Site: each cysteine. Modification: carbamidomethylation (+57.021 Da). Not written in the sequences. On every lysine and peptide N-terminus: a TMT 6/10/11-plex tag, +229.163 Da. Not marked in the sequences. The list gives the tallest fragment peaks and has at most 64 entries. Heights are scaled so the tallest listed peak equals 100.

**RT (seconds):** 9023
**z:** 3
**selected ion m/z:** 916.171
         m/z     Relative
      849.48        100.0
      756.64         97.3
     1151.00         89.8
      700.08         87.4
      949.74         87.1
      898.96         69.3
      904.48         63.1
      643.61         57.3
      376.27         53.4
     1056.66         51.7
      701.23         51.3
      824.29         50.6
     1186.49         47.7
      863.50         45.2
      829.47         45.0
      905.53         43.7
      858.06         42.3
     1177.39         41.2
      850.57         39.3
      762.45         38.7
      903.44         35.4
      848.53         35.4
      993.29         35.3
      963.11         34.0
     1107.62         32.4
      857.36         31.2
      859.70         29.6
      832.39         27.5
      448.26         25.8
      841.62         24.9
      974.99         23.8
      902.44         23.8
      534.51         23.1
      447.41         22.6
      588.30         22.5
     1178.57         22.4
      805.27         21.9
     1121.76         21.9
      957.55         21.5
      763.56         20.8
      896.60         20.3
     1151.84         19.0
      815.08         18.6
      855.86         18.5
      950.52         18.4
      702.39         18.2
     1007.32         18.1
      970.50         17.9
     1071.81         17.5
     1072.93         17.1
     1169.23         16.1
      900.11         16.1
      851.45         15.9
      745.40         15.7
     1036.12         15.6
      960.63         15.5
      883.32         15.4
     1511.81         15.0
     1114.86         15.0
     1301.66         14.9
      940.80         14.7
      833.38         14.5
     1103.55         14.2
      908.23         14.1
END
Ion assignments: 376.27 [y1 +K], 447.41 [y2 +A], 762.45 [y5 +NNS], 849.48 [y6 +S], 588.30 [b4], 829.47 [b6 +IQ], 957.55 [b7 +Q], 1056.66 [b8 +V], 700.08 [b11²⁺ +NDL], 1511.81 [b12 +L], 756.64 [b12²⁺], 857.36 [b14²⁺ +DS], 949.74 [b16²⁺ +IA], 993.29 [b17²⁺ +S], 1151.00 [b20²⁺ +NNS], 745.40 [y5-NH3], 832.39 [y6-NH3], 902.44 [y7-H2O], 1103.55 [y9-NH3], 1121.76 [y19-H2O²⁺], 848.53 [b14-H2O²⁺], 1177.39 [b21-H2O²⁺], 763.56 [y5 iso1], 833.38 [y6-NH3 iso1], 850.57 [y6 iso1]
ID: GSLTIQQVNDLLDSIASNNSAK
Confidence: very strong
Calculated monoisotopic mass: 2745.4914 Da
Bonds covered: 11 of 21
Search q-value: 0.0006
Taxon: Homo sapiens
Order not shown by the fragments: G1-T4, I5-Q6, N9-L11, D13-S14, I15-A16, N18-S20

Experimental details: Sample origin: Homo sapiens. Proteolysis: trypsin. Recorded with CID fragmentation (instrument: Orbitrap Fusion Lumos). The fragment scans are low resolution (about ±0.5 m/z).